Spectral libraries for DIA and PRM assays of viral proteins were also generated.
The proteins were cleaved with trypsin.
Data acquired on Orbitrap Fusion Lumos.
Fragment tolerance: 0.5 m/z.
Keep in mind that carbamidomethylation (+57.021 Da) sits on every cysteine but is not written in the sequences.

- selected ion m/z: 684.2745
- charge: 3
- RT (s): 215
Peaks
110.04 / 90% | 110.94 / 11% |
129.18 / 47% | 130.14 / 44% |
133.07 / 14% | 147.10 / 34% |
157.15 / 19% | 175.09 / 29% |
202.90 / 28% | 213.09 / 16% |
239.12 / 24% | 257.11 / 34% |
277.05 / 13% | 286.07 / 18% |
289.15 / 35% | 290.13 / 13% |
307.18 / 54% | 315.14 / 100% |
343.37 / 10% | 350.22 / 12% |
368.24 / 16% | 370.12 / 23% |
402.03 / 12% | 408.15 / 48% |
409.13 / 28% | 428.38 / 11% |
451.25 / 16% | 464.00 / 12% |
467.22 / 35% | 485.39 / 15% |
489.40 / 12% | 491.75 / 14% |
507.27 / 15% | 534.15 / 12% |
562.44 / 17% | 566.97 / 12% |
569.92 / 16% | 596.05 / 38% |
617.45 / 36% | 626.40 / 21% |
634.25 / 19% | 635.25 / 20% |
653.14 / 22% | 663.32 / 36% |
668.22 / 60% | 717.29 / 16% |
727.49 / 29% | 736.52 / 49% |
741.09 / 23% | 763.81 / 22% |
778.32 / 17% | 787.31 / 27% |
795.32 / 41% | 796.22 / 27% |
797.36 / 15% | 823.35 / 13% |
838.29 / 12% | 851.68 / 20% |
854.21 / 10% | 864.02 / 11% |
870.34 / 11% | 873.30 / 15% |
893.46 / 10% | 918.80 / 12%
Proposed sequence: SDM(ox)ETHMAAEHCQVTCK (0.95)
PTMs: oxidation on M3 | Chemical formula: C79H127N25O31S4 | Theoretical neutral mass: 2049.8013 Da | Precursor error: +0.2 ppm | Bonds covered: 11 of 16 | Residues the ladder does not order: S1-M3, M7-A8, A9-H11
Fragment ions:
mz,ion
110.04,Imm-H
129.18,y1-H2O
147.10,y1
175.09,a2
289.15,y2-H2O
307.18,y2
350.22,b3 or b6-H2O 2+
408.15,y3
507.27,y4
566.97,y9 2+
635.25,y5
668.22,y11 2+
717.29,b6
736.52,y12 2+
763.81,b13-H2O 2+
787.31,y13 2+
795.32,y6
796.22,y6 13C
851.68,y14 2+
873.30,b15 2+